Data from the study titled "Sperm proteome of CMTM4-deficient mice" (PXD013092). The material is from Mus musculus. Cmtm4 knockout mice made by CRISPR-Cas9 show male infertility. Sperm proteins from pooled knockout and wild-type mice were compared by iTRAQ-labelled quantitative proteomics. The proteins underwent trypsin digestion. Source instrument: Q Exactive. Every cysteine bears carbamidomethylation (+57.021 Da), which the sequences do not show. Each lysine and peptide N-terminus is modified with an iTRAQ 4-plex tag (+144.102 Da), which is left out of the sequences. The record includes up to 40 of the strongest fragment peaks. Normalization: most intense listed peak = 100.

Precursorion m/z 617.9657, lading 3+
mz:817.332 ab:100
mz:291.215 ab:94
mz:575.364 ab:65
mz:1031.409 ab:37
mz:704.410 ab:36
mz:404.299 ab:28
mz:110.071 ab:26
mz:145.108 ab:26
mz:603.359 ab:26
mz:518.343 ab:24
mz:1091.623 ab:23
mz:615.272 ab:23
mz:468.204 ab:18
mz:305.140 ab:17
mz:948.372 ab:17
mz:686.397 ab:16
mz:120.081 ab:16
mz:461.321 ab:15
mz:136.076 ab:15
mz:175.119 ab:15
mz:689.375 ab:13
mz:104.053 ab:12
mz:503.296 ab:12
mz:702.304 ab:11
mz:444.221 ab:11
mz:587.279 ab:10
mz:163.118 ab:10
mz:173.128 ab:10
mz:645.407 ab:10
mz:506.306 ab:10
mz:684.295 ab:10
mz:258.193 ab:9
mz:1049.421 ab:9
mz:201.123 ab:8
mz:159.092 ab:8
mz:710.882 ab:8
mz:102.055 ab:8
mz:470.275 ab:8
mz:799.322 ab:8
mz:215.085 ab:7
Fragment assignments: 102.06 -> Imm-E | 104.05 -> Imm-M | 120.08 -> Imm-F | 136.08 -> Imm-Y | 145.11 -> tag ion | 173.13 -> int TV-CO | 201.12 -> int TV | 291.22 -> y_1 | 305.14 -> b_1 | 404.30 -> y_2 | 461.32 -> y_3 | 468.20 -> b_2 | 518.34 -> y_4 | 575.36 -> y_5 | 587.28 -> a_3 | 615.27 -> b_3 | 684.30 -> b_4-H2O | 686.40 -> y_6-H2O | 702.30 -> b_4 | 704.41 -> y_6 | 799.32 -> b_5-H2O | 817.33 -> b_5 | 948.37 -> b_6 | 1031.41 -> b_7-H2O | 1049.42 -> b_7
Leading candidate: CYFSDMTVEGGGLK
ID confidence: 99%
PTMs: only the fixed ones
Monoisotopic mass: 1850.8786 Da
Intensity explained: 76%
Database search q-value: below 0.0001
From protein: Ly6/PLAUR domain containing 11 (Lypd11, Q8CFJ5)
Protein positions: 113-126
Taxon: Mus musculus
Order taken from the database: none